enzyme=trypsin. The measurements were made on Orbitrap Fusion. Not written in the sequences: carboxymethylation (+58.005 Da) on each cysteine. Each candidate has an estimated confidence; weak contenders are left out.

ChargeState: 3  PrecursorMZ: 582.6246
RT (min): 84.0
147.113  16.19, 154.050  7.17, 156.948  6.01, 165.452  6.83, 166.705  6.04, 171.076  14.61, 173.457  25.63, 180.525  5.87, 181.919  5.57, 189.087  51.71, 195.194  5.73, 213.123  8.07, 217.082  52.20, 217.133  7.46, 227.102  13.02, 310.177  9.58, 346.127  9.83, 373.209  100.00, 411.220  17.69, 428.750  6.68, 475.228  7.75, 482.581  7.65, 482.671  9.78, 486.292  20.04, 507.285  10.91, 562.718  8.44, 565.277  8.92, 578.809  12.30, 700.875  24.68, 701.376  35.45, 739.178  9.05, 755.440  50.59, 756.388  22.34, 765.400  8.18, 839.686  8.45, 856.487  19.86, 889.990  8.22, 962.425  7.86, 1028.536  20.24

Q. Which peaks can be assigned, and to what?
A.
147.11: y1
189.09: a2
217.08: b2
227.10: internal EP
346.13: b3
373.21: y3
486.29: y4
578.81: y10++
700.88: y12++
701.38: y12++ M+1
756.39: y13-H2O++
765.40: y13++
962.43: b8
1028.54: y9

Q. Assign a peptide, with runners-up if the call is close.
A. SEEPFKEDANLLPEK
Probability: 0.99
Runners-up: nothing close